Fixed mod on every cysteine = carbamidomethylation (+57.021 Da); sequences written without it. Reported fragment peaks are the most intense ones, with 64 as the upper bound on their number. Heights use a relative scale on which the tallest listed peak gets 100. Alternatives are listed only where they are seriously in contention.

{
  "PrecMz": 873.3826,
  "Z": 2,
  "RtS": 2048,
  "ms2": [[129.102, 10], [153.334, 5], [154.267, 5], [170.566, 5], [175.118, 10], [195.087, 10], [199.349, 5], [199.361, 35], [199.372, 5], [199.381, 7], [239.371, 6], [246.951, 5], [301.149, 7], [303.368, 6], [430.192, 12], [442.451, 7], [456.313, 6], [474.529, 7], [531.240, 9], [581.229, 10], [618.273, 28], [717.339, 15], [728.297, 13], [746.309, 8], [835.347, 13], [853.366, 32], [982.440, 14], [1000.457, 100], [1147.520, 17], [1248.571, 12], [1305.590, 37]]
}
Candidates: {"DSTHGTFPGEVSTEN[-17.0265]GK": "70%"}
Neutral mass: 1744.751 Da
Annotated peaks:
y10	1000.457
y13	1305.590
y6	618.273
y11	1147.520
y7	717.339
y10-H2O	982.440
b7-H2O	728.297
y4	430.192
y12	1248.571
b6-H2O	581.229
internal HG	195.087
y1-H2O	129.102
y5	531.240
b7	746.309
y3	301.149

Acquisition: This sample is of Schistosoma mansoni origin. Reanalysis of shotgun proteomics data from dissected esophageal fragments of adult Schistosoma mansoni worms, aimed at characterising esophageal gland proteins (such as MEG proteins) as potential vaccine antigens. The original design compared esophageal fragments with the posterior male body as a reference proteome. The sample: material: esophageal fragment of adult worm; time: adult, 45 days after mouse infection. The sample was digested using trypsin. For these measurements the instrument was Q Exactive HF.